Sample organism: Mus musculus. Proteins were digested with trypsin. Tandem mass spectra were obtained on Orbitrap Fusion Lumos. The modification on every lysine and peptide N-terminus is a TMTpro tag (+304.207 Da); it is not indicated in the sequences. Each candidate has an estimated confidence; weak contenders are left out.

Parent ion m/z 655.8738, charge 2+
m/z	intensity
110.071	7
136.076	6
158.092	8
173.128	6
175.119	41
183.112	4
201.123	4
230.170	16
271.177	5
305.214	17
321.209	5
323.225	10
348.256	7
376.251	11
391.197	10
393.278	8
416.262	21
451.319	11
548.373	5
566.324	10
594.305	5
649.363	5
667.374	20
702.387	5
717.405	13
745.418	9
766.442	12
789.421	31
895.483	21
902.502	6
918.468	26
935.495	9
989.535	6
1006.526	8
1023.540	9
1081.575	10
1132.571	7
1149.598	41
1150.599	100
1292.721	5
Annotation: 175.12 = y(1) | 918.47 = y(7)-NH3 | 416.26 = y(3) | 895.48 = b(5) | 667.37 = b(3) | 305.21 = tag ion | 766.44 = b(4) | 376.25 = b(1) | 566.32 = b(2) | 391.20 = W[Trp->Kynurenin]TV internal | 935.50 = y(7) | 1023.54 = b(6) | 745.42 = y(6) | 158.09 = y(1)-NH3 | 348.26 = a(1) | 649.36 = b(3)-H2O | 271.18 = y(2)-NH3
Call: AW[Trp->Kynurenin]TVEQLR (0.90)
Mods: oxidation to kynurenine on W2
Elemental formula: C52[13C]7H96N14[15N]2O17
Error: +1.2 ppm
Share of listed intensity explained: 43%
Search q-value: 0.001
Protein: Peptidyl-prolyl cis-trans isomerase FKBP3 (Fkbp3, Q62446)
Protein positions: 9-16